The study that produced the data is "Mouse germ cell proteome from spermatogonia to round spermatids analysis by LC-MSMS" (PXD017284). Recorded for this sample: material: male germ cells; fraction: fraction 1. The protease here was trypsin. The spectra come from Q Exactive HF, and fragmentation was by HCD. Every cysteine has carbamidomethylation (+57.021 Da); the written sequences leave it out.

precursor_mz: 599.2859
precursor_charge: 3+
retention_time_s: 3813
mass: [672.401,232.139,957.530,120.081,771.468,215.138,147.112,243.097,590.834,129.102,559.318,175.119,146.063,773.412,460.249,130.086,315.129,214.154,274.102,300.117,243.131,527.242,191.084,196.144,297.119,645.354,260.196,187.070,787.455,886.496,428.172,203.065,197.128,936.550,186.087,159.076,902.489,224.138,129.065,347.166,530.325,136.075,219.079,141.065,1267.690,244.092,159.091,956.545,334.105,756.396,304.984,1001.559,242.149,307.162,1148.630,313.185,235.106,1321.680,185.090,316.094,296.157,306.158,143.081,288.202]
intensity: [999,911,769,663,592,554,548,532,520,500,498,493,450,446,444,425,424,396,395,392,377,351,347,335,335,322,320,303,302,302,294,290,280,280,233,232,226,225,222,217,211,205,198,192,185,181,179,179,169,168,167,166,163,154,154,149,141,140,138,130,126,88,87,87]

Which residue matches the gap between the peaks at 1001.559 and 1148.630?
The separation is 147.071, consistent with phenylalanine (F) at residue mass 147.068.

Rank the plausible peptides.
MSDAAGDFVDIREEIK (prob. 99%)

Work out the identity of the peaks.
147.112 = y1; 260.196 = y2; 902.489 = y7; 1001.559 = y8; 1148.630 = y9; 219.079 = b2; 334.105 = b3; 129.102 = y1-H2O; 130.086 = y1-NH3; 316.094 = b3-H2O; 191.084 = a2; 120.081 = imm(F)

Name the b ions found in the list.
b2 and b3.

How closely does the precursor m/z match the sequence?
m/z (calc) = 599.2892; error = -5.5 ppm.